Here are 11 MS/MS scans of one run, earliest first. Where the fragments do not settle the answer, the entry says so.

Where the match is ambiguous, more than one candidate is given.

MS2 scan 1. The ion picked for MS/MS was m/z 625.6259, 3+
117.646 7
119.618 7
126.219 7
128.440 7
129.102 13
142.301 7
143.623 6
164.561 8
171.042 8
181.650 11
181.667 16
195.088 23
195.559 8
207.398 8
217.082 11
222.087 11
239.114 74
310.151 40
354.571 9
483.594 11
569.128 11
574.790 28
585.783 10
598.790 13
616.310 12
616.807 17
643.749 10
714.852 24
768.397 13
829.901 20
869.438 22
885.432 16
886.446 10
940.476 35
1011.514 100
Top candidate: TDTEADQTKPGDEPKKD (possible, 60%)
What each peak is:
| m/z | ion |
|---|---|
| 217.082 | b2 |
| 714.852 | y13^2 |
| 829.901 | y15^2 |
| 885.432 | y8 |
Apparently also in the isolation window: THAATYQTASAK/2 at m/z 625.31, with b2 239.114, b3 310.151, y8 869.438, y9 940.476, y10 1011.514

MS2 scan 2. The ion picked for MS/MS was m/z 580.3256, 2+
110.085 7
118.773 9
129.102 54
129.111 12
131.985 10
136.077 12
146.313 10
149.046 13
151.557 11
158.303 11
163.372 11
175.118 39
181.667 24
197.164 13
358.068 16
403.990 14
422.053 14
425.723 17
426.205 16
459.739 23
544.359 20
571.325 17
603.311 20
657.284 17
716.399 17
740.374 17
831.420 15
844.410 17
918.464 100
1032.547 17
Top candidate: KISDGDKLAGR (confident, 99%)
Mods: none
What each peak is:
| m/z | ion |
|---|---|
| 175.118 | y1 |
| 459.739 | y9^2 |
| 544.359 | y5 |
| 571.325 | precursor-H2O^2 |
| 716.399 | y7 |
| 831.420 | y8 |
| 918.464 | y9 |

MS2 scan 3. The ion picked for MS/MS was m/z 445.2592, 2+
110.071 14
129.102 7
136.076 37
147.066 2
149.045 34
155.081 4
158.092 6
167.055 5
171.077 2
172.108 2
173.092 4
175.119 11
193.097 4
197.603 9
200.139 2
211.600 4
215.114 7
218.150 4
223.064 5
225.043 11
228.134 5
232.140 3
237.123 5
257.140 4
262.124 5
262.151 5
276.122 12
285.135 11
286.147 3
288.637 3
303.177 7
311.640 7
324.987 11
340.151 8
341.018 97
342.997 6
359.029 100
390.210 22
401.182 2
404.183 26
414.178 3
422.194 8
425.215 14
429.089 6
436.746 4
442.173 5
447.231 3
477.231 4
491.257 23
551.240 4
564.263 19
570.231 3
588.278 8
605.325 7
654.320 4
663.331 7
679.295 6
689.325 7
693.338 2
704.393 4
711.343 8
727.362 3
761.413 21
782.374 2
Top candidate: KGVSELTR (probable, 90%)
Mods: none
What each peak is:
| m/z | ion |
|---|---|
| 158.092 | y1-NH3 |
| 175.119 | y1 |
| 436.746 | precursor-NH3^2 |
| 605.325 | y5 |
| 704.393 | y6 |
| 761.413 | y7 |
Apparently also in the isolation window: HFHEAGYTSAGR/3 at m/z 444.87, with y2 232.140, b2 285.135, y3 303.177, y4 390.210, b3 422.194, y5 491.257, b4 551.240, y6 654.320, b6 679.295, y7 711.343, y8 782.374

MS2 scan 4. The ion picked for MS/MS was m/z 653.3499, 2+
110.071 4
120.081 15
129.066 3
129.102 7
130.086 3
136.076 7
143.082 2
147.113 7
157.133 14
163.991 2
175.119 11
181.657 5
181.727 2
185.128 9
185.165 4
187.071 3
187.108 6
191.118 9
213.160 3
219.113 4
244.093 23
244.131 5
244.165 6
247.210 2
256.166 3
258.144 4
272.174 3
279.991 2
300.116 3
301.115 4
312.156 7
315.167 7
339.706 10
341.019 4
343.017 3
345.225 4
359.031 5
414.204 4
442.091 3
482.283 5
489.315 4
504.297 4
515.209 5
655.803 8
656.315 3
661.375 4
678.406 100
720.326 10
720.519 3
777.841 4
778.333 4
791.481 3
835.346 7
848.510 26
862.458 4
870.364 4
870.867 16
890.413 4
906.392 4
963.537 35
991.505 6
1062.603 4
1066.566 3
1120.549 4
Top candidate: GADVDGIPVHAVR (confident, 99%)
Mods: none
What each peak is:
| m/z | ion |
|---|---|
| 110.071 | Imm-H |
| 129.066 | b2 |
| 175.119 | y1 |
| 187.071 | internal-AD |
| 244.093 | b3 |
| 339.706 | y6^2 |
| 345.225 | y3 |
| 482.283 | y4 |
| 504.297 | internal-PVHAV |
| 515.209 | b6 |
| 661.375 | y6-NH3 |
| 678.406 | y6 |
| 791.481 | y7 |
| 848.510 | y8 |
| 963.537 | y9 |
| 1062.603 | y10 |

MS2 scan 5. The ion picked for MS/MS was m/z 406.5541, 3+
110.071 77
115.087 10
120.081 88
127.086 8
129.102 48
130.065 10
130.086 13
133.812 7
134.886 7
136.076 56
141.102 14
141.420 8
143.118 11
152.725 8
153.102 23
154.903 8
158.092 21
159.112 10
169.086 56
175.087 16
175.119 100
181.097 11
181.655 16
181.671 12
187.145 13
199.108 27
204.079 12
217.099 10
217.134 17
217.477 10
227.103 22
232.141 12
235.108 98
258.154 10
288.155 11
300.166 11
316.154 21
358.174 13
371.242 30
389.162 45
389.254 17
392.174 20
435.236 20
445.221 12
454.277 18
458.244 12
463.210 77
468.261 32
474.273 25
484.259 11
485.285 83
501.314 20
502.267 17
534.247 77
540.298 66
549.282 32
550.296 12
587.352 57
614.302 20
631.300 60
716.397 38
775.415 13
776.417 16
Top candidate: IKFPTPAAC[Carbamidomethyl]GR (confident, 99%)
Mods: carbamidomethylation on C9
What each peak is:
| m/z | ion |
|---|---|
| 120.081 | Imm-F |
| 158.092 | y1-NH3 |
| 175.119 | y1 |
| 232.141 | y2 |
| 316.154 | y6^2 |
| 371.242 | b3-H2O |
| 389.254 | b3 |
| 392.174 | y3 |
| 463.210 | y4 |
| 474.273 | internal-KFPT |
| 534.247 | y5 |
| 587.352 | b5 |
| 631.300 | y6 |

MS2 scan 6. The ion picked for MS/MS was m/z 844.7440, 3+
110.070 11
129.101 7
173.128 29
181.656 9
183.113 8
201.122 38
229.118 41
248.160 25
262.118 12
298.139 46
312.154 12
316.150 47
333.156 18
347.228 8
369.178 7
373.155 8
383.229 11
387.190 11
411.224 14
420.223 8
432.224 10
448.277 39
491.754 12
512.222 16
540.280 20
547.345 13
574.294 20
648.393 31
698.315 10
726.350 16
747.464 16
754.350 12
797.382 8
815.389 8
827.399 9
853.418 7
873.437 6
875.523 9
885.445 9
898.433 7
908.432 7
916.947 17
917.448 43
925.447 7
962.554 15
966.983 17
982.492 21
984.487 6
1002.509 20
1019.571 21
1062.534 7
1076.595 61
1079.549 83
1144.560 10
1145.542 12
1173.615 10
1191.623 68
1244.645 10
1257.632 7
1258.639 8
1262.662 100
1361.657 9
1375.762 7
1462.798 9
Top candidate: EVGPM[Oxidation]AVSSANISGHPPPVDAEQAR (probable, 90%)
Mods: oxidation on M5
What each peak is:
| m/z | ion |
|---|---|
| 110.070 | Imm-H |
| 201.122 | a2 |
| 229.118 | b2 |
| 312.154 | internal-PVD |
| 373.155 | internal-GPM[Oxidation]A |
| 491.754 | y9^2 |
| 512.222 | b5-H2O |
| 540.280 | y10^2 |
| 574.294 | y5 |
| 815.389 | b17-H2O^2 |
| 873.437 | y17^2 |
| 885.445 | y8 |
| 908.432 | y18-NH3^2 |
| 916.947 | y18^2 |
| 982.492 | y9 |
| 1062.534 | y10-NH3 |
| 1079.549 | y10 |

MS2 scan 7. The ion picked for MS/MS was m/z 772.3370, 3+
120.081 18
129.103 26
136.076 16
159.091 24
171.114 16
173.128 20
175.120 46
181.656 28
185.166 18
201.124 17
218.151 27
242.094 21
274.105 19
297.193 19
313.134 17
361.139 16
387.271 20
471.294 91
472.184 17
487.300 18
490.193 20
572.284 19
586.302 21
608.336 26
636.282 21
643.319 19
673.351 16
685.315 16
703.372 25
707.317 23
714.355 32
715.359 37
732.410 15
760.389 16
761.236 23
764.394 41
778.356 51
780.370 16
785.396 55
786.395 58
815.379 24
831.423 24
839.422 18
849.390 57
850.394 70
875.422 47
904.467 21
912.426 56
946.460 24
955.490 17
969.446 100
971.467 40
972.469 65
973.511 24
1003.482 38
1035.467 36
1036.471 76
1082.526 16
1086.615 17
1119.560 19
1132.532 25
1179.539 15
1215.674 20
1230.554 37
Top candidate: NDM[Oxidation]DGTEPATANIGPGGDFTYR (probable, 90%)
Mods: oxidation on M3
What each peak is:
| m/z | ion |
|---|---|
| 120.081 | Imm-F |
| 136.076 | Imm-Y |
| 175.120 | y1 |
| 586.302 | y4 |
| 815.379 | y7 |
| 912.426 | y8 |
| 969.446 | y9 |
| 1082.526 | y10 |
| 1179.539 | y11-NH3 |
Apparently also in the isolation window: VVVTKDETTIVEGAGDTDAIAGR/3 at m/z 773.07, with y5 487.300, y7 703.372, y9 875.422, y10 946.460, y11 1003.482, b10 1086.615, y12 1132.532

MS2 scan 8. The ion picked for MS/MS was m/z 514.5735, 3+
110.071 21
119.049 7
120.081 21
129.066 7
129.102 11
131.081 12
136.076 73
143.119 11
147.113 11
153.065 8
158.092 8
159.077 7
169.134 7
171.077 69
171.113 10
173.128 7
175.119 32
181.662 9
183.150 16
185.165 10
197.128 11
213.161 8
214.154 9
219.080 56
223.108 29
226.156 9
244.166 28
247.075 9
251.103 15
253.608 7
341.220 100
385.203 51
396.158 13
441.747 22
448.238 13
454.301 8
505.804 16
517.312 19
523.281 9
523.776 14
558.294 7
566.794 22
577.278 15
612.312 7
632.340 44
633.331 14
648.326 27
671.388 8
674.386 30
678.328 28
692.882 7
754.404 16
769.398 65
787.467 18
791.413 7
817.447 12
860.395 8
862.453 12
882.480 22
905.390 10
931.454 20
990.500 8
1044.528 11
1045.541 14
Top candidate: DMYSYLHDQTLR (confident, 99%)
Mods: none
What each peak is:
| m/z | ion |
|---|---|
| 110.071 | Imm-H |
| 136.076 | Imm-Y |
| 158.092 | y1-NH3 |
| 175.119 | y1 |
| 219.080 | a2 |
| 247.075 | b2 |
| 385.203 | y6^2 |
| 441.747 | y7^2 |
| 517.312 | y4 |
| 523.281 | y8^2 |
| 566.794 | y9^2 |
| 632.340 | y5 |
| 648.326 | y10^2 |
| 769.398 | y6 |
| 882.480 | y7 |
| 1045.541 | y8 |

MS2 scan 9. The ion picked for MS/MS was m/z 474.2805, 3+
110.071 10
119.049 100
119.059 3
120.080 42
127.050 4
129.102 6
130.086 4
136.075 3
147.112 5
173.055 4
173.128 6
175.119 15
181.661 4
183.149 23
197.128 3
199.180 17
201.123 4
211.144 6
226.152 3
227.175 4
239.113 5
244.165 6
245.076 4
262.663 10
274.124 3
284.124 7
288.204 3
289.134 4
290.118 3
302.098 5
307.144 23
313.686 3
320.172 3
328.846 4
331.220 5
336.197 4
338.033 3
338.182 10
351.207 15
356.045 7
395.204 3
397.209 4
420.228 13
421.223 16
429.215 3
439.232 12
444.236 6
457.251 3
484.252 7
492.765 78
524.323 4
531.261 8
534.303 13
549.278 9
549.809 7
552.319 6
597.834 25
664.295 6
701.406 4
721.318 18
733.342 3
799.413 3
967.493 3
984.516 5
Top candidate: LLPLPADLAGERR (confident, 99%)
Mods: none
What each peak is:
| m/z | ion |
|---|---|
| 175.119 | y1 |
| 199.180 | a2 |
| 227.175 | b2 |
| 284.124 | internal-PAD |
| 331.220 | y2 |
| 351.207 | y6^2 |
| 397.209 | internal-LPAD |
| 444.236 | y8^2 |
| 484.252 | y9-NH3^2 |
| 492.765 | y9^2 |
| 597.834 | y11^2 |
| 701.406 | y6 |
| 799.413 | y7-NH3 |
| 967.493 | y9-NH3 |
| 984.516 | y9 |
Apparently also in the isolation window: SLHTLFGDELC[Carbamidomethyl]K/3 at m/z 473.90, with y1 147.112, b2 201.123, y2 307.144, b3 338.182, y3 420.228, b4 439.232, y5 664.295, y6 721.318

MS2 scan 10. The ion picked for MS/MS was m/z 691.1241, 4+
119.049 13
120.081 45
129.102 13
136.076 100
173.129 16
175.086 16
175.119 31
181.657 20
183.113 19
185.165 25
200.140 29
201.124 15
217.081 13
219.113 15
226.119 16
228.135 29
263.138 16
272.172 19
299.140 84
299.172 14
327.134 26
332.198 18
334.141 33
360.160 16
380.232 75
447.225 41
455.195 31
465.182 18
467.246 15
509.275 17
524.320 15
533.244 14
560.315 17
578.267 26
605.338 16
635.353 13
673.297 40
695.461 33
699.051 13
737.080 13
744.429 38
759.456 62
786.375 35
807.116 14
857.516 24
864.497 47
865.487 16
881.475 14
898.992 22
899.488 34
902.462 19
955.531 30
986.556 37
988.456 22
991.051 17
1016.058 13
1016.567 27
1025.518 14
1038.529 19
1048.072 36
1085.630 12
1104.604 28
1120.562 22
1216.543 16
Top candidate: YYQVLNALVDRPEALAADPM[Oxidation]LVKR (probable, 90%)
Mods: oxidation on M20
What each peak is:
| m/z | ion |
|---|---|
| 136.076 | Imm-Y |
| 175.119 | y1 |
| 299.140 | a2 |
| 299.172 | internal-LNA |
| 327.134 | b2 |
| 380.232 | y6^2 |
| 455.195 | b3 |
| 695.461 | y6-CH4SO |
| 699.051 | y19^3 |
| 759.456 | y6 |
| 898.992 | y16^2 |
| 899.488 | y16^2 iso1 |
| 955.531 | y17^2 |
| 991.051 | y18^2 |
| 1016.567 | y9 |
| 1048.072 | y19^2 |
| 1104.604 | y20^2 |

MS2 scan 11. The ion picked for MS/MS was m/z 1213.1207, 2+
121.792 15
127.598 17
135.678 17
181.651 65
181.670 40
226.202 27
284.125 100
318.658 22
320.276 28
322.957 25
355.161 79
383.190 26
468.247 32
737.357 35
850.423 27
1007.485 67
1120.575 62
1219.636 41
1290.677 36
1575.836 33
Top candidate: [Gln->pyro-Glu]-QAVTPADAIGDIAVITELTDDSVK (probable, 90%)
Mods: cyclisation to pyroglutamate on the N-terminus
What each peak is:
| m/z | ion |
|---|---|
| 284.125 | internal-PAD |
| 355.161 | internal-PADA |
| 383.190 | b4 |
| 468.247 | internal-PADAI |
| 737.357 | b8 |
| 850.423 | b9 |
| 1007.485 | y9 |
| 1120.575 | y10 |
| 1219.636 | y11 |
| 1290.677 | y12 |
| 1575.836 | y15 |

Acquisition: Taxon: Mycobacterium tuberculosis H37Rv. The protease used was trypsin. Analysis was carried out on Orbitrap Eclipse.